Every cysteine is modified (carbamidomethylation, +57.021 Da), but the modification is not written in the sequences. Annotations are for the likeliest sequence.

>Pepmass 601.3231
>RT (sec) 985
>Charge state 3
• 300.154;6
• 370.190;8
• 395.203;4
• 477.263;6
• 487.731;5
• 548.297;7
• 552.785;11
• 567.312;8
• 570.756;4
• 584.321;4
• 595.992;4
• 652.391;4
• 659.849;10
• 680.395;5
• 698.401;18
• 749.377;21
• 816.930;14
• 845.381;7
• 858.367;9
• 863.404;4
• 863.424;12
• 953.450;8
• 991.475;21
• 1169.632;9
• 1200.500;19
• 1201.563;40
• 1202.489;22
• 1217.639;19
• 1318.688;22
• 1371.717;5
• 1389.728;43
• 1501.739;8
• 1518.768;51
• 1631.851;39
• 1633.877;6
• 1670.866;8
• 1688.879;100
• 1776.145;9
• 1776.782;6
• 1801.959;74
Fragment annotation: {"477.263": "y4", "548.297": "y5", "749.377": "y7", "863.424": "y8", "991.475": "y9", "552.785": "y10 2+", "1217.639": "y11", "1318.688": "y12", "659.849": "y12 2+", "1389.728": "y13", "1518.768": "y14", "1631.851": "y15", "1688.879": "y16", "698.401": "b7", "487.731": "y9-NH3 2+", "1371.717": "y13-H2O", "1501.739": "y14-NH3", "1670.866": "y16-H2O", "567.312": "b6-H2O", "680.395": "b7-H2O", "1801.959": "prec", "300.154": "internal GLE"}
Ranked matches:
1. IGLEATLLQNNSASDKK | 99%
Elemental formula: C76H132N22O28; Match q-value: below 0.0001; From protein: Uncharacterized protein (Amuc_0495, B2UNW3); Protein positions: 278-294; Precursor neutral mass: 1800.947 Da; Stretches of unproven order: N11-S12, S14-K17

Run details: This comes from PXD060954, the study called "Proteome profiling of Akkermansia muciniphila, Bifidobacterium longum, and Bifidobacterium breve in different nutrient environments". The biological source of the sample is Akkermansia muciniphila ATCC BAA-835. Sample conditions: strain: ATCC BAA-835; treatment: monoculture; medium: BHI base medium; material: cell pellet; time: 24 h. Enzyme: trypsin. Instrument used: timsTOF Pro.